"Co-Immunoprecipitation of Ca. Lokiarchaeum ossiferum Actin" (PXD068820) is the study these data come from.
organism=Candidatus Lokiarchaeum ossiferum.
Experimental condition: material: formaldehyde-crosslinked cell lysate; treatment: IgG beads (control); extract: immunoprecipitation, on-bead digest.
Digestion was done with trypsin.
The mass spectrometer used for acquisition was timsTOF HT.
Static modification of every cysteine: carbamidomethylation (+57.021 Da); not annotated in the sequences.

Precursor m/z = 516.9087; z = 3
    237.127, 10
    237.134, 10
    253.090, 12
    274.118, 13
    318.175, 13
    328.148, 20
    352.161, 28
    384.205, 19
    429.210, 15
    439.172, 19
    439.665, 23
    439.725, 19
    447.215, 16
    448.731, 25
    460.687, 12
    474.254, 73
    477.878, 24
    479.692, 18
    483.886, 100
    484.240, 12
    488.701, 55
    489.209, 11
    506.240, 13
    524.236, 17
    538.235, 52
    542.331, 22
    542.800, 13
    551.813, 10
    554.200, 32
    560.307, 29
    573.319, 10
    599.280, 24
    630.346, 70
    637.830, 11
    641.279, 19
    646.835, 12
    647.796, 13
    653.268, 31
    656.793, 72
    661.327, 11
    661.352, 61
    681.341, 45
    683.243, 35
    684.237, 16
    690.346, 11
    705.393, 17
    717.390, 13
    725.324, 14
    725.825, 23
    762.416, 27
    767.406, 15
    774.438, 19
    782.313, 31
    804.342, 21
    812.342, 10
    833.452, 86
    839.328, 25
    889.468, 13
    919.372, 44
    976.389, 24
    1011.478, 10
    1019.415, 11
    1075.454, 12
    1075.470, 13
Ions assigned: y4 = 474.254, y5 = 573.319, y6 = 630.346, y7 = 767.406, y7^2 = 384.205, y8^2 = 448.731, y9 = 1011.478, y9^2 = 506.240, y10^2 = 599.280, y11^2 = 656.793, y12^2 = 725.324, y12^3 = 483.886, b2 = 237.134, b3 = 352.161, b4 = 538.235, b5 = 653.268, b6 = 782.313, b7 = 919.372, b8 = 976.389, b8^2 = 488.701, b9 = 1075.454, y8-H2O^2 = 439.725, y11-H2O^2 = 647.796, b8-H2O^2 = 479.692, internal-PTE = 328.148, internal-HDW = 439.172, internal-HDWD = 554.200, y12^2 isotope = 725.825
Interpretation: VHDWDEHGVPTEK [99%]
Mods: none; Chemical formula: C68H97N19O23; Precursor error: +2.5 ppm; Matched intensity: 55%; Backbone bonds with an ion: 9 of 12; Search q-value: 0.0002; Protein match: Tungsten-containing aldehyde ferredoxin oxidoreductase (NEF87_000184, A0ABY6HK49); Taxon: Candidatus Lokiarchaeum; Measured neutral mass: 1547.704 Da